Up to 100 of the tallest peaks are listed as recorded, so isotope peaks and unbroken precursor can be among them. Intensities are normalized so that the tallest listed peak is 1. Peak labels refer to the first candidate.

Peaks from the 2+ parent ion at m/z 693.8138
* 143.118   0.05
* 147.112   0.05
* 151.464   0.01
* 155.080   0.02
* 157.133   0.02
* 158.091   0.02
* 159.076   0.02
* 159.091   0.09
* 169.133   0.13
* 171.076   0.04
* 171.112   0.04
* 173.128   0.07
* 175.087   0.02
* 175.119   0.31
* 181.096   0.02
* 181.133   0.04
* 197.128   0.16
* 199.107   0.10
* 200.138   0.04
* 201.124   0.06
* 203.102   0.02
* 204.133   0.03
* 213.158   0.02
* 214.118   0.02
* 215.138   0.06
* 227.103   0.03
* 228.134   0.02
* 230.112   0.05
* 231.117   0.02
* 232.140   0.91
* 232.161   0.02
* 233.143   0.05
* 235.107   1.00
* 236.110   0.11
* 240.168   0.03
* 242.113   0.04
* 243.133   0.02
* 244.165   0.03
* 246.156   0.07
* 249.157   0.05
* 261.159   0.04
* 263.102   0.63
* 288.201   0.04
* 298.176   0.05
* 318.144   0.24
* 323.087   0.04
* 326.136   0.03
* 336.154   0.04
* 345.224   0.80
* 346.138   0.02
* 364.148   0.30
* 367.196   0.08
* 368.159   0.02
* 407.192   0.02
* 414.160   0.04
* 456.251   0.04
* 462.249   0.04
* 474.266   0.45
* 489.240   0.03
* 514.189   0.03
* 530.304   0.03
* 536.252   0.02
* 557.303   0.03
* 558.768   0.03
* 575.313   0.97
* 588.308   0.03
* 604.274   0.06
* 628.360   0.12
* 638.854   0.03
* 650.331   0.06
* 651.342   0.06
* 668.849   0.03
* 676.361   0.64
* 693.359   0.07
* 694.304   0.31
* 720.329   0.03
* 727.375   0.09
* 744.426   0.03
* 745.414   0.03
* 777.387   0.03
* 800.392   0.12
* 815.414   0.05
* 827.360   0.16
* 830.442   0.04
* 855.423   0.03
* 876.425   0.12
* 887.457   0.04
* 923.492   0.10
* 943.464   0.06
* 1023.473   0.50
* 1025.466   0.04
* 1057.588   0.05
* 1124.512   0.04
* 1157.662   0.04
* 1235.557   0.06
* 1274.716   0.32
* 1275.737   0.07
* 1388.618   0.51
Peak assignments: {"175.119": "y1+ +R", "232.140": "y2+ +G", "345.224": "y3+ +L", "474.266": "y4+ +E", "575.313": "y5+ +T", "676.361": "y6+ +T", "827.360": "y7+ +C[+47.9847]", "1023.473": "y9+ +PV", "1124.512": "y10+ +T", "263.102": "b2+ +DF", "364.148": "b3+ +T", "158.091": "y1-NH3+", "456.251": "y4-H2O+", "557.303": "y5-H2O+", "346.138": "b3-H2O+", "235.107": "a2+", "336.154": "a3+", "143.118": "LG-CO internal", "169.133": "PV-CO internal", "171.112": "LG internal", "181.096": "TP-H2O internal", "197.128": "PV internal", "199.107": "TP internal", "203.102": "TT internal", "215.138": "EL-CO internal", "243.133": "EL internal", "298.176": "TPV internal", "233.143": "y2+ iso1", "236.110": "a2+ iso1"}
Proposed peptide: DFTPVC[+47.9847]TTELGR
Probability: 0.90
Mods: trioxidation on C6
Molecular formula: C57H91N15O23S
Calculated mass: 1385.6133 Da
Error: -0.2 ppm
Cleavages seen: 9 of 11
From protein: Peroxiredoxin-6 (PRDX6, P30041)
Location: 42-53
Precursor neutral mass: 1385.613 Da
Stretches of unproven order: D1-F2, P4-V5

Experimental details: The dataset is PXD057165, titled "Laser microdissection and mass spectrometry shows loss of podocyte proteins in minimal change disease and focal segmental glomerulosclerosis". Origin (species): Homo sapiens. Observational proteomic study comparing podocyte proteins in laser-microdissected glomeruli from kidney biopsies of adults with minimal change disease and primary focal segmental glomerulosclerosis against membranous nephropathy (proteinuric control) and time-zero kidney transplant biopsies (nonproteinuric control). Each case was processed and analysed separately by label-free LC-MS/MS. The sample: material: kidney glomeruli (laser-microdissected, FFPE biopsy); clinical group: control (time zero kidney transplant). The digesting enzyme was trypsin. The peptides were measured on Q Exactive.